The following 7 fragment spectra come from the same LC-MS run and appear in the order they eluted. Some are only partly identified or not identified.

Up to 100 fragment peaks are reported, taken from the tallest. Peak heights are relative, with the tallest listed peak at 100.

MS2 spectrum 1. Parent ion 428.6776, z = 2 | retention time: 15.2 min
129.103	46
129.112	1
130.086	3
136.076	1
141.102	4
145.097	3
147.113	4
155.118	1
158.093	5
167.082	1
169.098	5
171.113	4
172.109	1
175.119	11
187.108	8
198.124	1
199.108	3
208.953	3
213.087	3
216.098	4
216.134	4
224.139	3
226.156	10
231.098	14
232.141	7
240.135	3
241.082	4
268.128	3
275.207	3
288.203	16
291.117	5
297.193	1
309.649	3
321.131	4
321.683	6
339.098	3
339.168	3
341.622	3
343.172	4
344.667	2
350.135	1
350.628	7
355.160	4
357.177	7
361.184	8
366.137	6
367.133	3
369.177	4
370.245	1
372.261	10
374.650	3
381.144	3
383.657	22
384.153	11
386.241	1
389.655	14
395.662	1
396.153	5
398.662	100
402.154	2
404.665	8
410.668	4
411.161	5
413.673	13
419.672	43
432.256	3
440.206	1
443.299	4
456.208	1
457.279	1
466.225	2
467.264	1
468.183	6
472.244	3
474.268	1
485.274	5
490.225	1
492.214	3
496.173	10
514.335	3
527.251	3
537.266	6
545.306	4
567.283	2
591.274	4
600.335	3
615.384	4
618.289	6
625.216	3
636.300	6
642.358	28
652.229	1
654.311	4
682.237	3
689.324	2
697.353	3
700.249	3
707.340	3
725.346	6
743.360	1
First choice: unassigned
Observed mass: 855.341 Da

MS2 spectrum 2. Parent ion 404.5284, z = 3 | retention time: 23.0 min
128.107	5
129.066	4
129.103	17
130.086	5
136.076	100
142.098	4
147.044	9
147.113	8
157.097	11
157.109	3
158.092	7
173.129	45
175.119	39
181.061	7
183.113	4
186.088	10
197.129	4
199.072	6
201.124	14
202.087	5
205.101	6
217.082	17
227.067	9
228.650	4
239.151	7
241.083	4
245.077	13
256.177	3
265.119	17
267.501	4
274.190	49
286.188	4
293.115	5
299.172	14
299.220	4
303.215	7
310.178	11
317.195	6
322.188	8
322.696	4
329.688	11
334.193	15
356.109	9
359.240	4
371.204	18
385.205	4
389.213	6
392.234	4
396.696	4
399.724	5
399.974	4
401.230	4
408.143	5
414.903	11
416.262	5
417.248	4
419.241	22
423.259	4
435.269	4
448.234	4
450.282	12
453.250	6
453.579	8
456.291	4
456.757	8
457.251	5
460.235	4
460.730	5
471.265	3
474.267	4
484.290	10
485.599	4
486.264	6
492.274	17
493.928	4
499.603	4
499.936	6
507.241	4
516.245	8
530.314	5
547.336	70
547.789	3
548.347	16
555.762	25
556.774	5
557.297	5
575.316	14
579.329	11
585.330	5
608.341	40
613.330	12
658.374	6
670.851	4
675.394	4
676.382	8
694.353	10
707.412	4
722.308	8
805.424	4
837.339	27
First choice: YEN[Deamidated]EQPFRK (about even); else YENEQ[Deamidated]PFRK (about even)
The peaks do not settle the modification site.
Observed mass: 1210.563 Da
Peak labels, assuming the first: y1-H2O = 129.103, y1-NH3 = 130.086, imm(Y) = 136.076, y1 = 147.113, a2 = 265.119, y2-NH3 = 286.188, b2 = 293.115, y2 = 303.215, y5-NH3(2+) = 329.688, PFR internal = 401.230, b3 = 408.143, y3 = 450.282, y7(2+) = 460.235, y8-NH3(2+) = 516.245, y4-NH3 = 530.314, y4 = 547.336, y5-NH3 = 658.374, y5 = 675.394

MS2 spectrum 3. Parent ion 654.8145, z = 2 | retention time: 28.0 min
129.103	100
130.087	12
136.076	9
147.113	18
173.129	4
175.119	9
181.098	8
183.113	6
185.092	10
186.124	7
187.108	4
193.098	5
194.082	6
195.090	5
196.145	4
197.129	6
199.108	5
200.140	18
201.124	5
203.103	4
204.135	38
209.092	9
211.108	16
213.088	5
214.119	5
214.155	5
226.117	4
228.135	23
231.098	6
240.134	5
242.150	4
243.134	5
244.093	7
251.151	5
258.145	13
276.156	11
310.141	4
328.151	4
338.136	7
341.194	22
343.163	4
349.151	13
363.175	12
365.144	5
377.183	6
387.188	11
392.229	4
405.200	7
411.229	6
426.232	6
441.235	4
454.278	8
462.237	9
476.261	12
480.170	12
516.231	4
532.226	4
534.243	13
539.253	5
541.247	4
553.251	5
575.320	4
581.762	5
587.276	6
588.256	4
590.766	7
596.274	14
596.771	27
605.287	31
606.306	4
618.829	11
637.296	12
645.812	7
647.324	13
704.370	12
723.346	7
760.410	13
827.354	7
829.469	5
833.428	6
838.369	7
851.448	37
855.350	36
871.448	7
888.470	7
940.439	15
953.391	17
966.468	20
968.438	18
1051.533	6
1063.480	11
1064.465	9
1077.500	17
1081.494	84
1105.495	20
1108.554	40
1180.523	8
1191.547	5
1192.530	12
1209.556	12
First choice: VQDDFVEIHGK plus a sodium ion in place of a proton (+21.982 Da), site not determined (highly likely)
Observed mass: 1307.614 Da
Peak labels: y1-H2O = 129.103, y1-NH3 = 130.087, y1 = 147.113, y2-H2O = 186.124, y2-NH3 = 187.108, a2 = 200.140, y2 = 204.135, b2-NH3 = 211.108, b2 = 228.135, QD internal = 244.093, IH internal = 251.151, y3 = 341.194, b3 = 343.163, y4 = 454.278, y9(2+) = 541.247, b9(2+) = 553.251, b10(2+) = 581.762, y10-H2O(2+) = 596.274, y10-NH3(2+) = 596.771, p-H2O(2+) = 645.812, y6 = 704.370, a7 = 827.354, y7-H2O = 833.428, y7 = 851.448, b7 = 855.350, a8 = 940.439, y8 = 966.468, b8 = 968.438, y9-H2O = 1063.480, y9-NH3 = 1064.465, a9 = 1077.500, y9 = 1081.494, b9 = 1105.495, y10-H2O = 1191.547, y10-NH3 = 1192.530, y10 = 1209.556

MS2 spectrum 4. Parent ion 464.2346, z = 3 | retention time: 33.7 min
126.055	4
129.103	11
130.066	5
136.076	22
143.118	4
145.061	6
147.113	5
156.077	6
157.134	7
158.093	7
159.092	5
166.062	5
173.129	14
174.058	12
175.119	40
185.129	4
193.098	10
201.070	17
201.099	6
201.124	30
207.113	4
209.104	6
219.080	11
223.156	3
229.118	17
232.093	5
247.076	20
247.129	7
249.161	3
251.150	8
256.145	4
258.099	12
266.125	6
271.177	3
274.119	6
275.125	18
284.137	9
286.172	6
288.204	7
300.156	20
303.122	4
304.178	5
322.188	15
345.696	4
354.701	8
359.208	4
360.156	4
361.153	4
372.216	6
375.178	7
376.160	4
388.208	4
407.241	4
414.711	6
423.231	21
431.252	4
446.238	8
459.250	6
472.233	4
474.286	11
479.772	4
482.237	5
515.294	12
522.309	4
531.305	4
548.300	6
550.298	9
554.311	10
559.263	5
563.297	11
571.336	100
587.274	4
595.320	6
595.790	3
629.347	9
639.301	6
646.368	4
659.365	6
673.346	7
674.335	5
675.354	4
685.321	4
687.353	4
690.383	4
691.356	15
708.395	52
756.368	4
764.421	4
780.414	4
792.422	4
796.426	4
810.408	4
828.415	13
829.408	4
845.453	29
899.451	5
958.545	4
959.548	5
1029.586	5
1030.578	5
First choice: LSGSFAHQGLW[Dioxidation]R (highly likely)
Formula: C62H91N19O18; Calculated mass: 1389.6789 Da; Matched intensity: 19%; Observed mass: 1389.682 Da
Peak labels: y1-NH3 = 158.093, imm(W) = 159.092, a2 = 173.129, y1 = 175.119, b2 = 201.124, y2-H2O = 375.178, y2-NH3 = 376.160, b8(2+) = 414.711, y4 = 563.297, y10-NH3(2+) = 587.274, y10(2+) = 595.790, y11(2+) = 639.301, y5-NH3 = 674.335, y5 = 691.356, b8 = 828.415, y7 = 899.451

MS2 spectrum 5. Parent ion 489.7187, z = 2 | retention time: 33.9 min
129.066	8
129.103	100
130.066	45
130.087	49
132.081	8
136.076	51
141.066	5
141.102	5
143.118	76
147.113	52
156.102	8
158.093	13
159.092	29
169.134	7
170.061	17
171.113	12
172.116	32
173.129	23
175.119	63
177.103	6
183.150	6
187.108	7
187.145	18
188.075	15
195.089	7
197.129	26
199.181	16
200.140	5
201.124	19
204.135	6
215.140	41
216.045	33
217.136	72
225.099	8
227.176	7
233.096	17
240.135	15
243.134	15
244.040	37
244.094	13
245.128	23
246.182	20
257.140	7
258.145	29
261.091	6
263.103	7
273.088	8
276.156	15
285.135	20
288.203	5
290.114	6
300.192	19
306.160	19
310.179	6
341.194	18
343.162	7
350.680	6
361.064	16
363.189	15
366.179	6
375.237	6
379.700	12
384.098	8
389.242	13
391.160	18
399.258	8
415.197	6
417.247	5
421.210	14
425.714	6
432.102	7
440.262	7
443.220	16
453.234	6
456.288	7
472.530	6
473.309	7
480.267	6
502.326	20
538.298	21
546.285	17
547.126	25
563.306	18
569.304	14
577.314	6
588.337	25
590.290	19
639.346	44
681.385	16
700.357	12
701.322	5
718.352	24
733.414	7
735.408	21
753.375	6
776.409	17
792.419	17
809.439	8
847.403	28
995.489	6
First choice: MEQFHMR (highly likely)
Formula: C41H63N13O11S2; Calculated mass: 977.4211 Da; Matched intensity: 11%; Observed mass: 977.423 Da; Specificity: one end was not made by the enzyme
Peak labels: y1-NH3 = 158.093, y1 = 175.119, a2 = 233.096, b2 = 261.091, y2 = 306.160, y6-H2O(2+) = 415.197, y3 = 443.220, y4 = 590.290, y5-NH3 = 701.322, y5 = 718.352

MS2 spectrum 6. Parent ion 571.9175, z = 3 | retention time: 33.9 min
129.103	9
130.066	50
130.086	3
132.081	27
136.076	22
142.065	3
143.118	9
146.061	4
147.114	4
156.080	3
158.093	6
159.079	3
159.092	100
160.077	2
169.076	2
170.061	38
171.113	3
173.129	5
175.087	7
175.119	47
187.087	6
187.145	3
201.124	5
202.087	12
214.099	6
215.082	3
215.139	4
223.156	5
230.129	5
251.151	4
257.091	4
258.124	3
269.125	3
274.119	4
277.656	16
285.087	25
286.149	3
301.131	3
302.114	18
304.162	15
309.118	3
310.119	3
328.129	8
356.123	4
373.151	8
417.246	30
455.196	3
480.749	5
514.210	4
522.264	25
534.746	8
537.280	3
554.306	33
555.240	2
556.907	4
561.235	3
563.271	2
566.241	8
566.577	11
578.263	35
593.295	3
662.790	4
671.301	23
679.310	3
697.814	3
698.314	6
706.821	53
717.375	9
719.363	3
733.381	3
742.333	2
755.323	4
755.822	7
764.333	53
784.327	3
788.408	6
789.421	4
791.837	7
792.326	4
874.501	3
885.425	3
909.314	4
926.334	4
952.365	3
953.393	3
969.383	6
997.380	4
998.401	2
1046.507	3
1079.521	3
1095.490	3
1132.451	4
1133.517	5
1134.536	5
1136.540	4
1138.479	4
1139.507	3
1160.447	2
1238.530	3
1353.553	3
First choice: none found
Observed mass: 1712.731 Da

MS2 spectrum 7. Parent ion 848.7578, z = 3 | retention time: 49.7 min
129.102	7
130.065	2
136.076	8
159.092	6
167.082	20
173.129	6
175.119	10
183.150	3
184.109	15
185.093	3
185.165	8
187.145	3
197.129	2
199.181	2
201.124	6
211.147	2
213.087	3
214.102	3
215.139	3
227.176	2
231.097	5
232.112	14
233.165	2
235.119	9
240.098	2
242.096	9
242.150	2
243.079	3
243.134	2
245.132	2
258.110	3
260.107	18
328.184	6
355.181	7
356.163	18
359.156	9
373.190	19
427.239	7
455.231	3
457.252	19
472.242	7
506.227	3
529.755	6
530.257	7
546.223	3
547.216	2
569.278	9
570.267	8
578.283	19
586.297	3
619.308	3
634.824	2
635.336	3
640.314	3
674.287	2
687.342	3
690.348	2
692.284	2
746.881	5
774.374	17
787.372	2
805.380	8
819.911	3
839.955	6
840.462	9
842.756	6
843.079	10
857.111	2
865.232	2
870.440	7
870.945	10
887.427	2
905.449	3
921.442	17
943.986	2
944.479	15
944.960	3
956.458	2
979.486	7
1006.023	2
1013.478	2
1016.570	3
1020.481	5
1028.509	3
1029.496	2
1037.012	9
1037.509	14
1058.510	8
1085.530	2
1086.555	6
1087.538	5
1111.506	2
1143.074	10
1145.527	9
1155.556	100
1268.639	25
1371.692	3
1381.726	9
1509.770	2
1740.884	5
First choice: QMLVN[Deamidated]AFTEQILPHFSTEGPQR (almost certain)
Formula: C113H174N30O35S; Calculated mass: 2543.2479 Da; Matched intensity: 71%; Observed mass: 2543.252 Da
Peak labels: y1 = 175.119, LP-CO internal = 183.150, IL-CO internal = 199.181, LP internal = 211.147, TE-H2O internal = 213.087, IL internal = 227.176, TE internal = 231.097, a2 = 232.112, PH internal = 235.119, EQ-H2O internal = 240.098, b2-H2O = 242.096, QI internal = 242.150, b2-NH3 = 243.079, ML internal = 245.132, EQ internal = 258.110, b2 = 260.107, LVN[Deamidated] internal = 328.184, b3-H2O = 355.181, b3-NH3 = 356.163, TEQ internal = 359.156, b3 = 373.190, b4-NH3 = 455.231, y4 = 457.252, TEQI internal = 472.242, FTEQ internal = 506.227, y9(2+) = 529.755, y9(2+)+i = 530.257, b5-H2O = 569.278, b5-NH3 = 570.267, y10(2+) = 578.283, y5 = 586.297, y11(2+) = 634.824, b6-H2O = 640.314, y6 = 687.342, y13-NH3(2+) = 746.881, y7 = 774.374, b7-H2O = 787.372, y14(2+) = 819.911, p-H2O(3+) = 842.756, p-NH3(3+) = 843.079, y15(2+) = 870.440, y15(2+)+i = 870.945, y8 = 921.442, y16(2+) = 943.986, y17(2+) = 979.486, y18(2+) = 1037.012, y18(2+)+i = 1037.509, y9 = 1058.510, y20(2+) = 1143.074, b10-H2O = 1145.527, y10 = 1155.556, y11 = 1268.639, b12-H2O = 1371.692, y12 = 1381.726, y13 = 1509.770

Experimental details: The sample is from Homo sapiens. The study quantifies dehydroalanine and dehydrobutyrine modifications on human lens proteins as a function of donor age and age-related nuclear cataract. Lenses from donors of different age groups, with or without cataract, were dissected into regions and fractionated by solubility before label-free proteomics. Experimental condition: material: lens fiber cells; extract: urea-insoluble fraction. Peptides were generated by digestion with trypsin. MS2 spectra: HCD, acquired on Q Exactive.